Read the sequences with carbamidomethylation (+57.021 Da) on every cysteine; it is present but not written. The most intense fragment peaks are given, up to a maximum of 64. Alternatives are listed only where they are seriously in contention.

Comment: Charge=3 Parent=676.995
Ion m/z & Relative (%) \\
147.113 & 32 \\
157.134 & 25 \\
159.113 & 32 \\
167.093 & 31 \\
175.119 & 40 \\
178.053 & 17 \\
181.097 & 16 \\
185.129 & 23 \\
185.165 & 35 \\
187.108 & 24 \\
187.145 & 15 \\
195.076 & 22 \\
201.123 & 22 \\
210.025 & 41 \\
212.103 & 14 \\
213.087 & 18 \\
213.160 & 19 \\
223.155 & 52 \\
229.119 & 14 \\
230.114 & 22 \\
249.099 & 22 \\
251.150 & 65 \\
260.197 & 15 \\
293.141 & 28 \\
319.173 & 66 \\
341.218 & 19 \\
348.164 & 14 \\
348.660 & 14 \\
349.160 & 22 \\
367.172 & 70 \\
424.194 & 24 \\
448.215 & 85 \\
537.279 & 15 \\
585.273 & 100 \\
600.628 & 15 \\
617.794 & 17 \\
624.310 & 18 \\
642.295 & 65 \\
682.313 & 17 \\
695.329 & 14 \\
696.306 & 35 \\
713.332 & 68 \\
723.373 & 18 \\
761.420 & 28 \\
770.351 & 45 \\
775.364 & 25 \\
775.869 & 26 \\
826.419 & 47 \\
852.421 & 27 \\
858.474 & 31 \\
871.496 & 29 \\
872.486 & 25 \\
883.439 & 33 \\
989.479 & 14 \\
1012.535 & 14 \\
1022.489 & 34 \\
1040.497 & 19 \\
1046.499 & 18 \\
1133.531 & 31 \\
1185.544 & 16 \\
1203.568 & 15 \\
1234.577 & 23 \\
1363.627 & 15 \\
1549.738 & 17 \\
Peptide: no reliable match
Observed mass: 2027.963 Da

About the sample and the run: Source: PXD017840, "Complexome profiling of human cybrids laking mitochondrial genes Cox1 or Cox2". Organism(s): Homo sapiens. Conditions of this sample: run type: fraction series; strain: 143B osteosarcoma-derived cybrid; genotype: lacking mitochondrial MT-CO1 (Cox1); extract: blue-native gel slice, in-gel tryptic digest; fraction: 30. enzyme=trypsin. Instrument: Q Exactive, HCD.